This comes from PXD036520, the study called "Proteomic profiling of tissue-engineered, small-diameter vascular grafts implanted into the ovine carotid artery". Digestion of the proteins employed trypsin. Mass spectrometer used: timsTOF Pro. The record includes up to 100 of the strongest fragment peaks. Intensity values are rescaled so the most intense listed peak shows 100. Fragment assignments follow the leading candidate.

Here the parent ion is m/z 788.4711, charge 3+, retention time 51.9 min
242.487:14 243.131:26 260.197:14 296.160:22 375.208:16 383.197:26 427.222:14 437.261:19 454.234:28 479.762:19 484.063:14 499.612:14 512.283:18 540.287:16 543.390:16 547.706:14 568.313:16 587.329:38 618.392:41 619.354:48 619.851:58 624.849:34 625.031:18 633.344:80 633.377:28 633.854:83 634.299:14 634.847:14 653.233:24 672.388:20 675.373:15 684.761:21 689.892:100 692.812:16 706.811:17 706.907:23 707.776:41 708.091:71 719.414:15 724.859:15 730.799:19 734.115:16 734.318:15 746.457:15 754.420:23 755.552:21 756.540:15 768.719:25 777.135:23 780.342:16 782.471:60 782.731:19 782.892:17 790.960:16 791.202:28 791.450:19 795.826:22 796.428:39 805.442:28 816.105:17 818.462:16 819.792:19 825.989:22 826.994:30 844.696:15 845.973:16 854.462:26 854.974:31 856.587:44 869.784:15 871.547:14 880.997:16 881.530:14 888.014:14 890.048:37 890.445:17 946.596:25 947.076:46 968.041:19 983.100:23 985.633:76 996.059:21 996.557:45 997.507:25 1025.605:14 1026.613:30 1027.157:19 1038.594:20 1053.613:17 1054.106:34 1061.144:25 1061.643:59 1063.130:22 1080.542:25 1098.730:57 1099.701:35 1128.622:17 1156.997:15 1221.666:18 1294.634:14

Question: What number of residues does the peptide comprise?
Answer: Residue count: 23.

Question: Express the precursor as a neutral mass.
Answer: 2362.391 Da, obtained as 3 × (m/z − 1.00728).

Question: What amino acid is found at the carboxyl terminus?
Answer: Residue: lysine (K).

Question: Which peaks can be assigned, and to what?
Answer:
m/z 260.20: y_2 +LK
m/z 543.39: y_5 +LGL
m/z 755.55: y_7 +VI
m/z 856.59: y_8 +T
m/z 985.63: y_9 +E
m/z 1098.73: y_10 +L
m/z 618.39: y_11^2 +H
m/z 782.47: y_15^2
m/z 825.99: y_16^2 +S
m/z 890.05: y_17^2 +K
m/z 946.60: y_18^2 +L
m/z 1025.61: y_20^2 +SA
m/z 1061.14: y_21^2 +A
m/z 243.13: b_2 +EL
m/z 1128.62: b_12
m/z 633.34: b_13^2 +H
m/z 689.89: b_14^2 +L
m/z 754.42: b_15^2 +E
m/z 854.46: b_17^2 +TV
m/z 996.06: b_20^2 +ILG
m/z 881.53: y_17-17^2
m/z 296.16: b_3-18
m/z 383.20: b_4-18
m/z 454.23: b_5-18
m/z 1053.61: b_11-18
m/z 796.43: b_16-17^2
m/z 996.56: b_20^2 iso1
m/z 1061.64: y_21^2 iso1

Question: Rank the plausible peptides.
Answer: ELASALKSALSGHLETVILGLLK
Posterior probability: 99%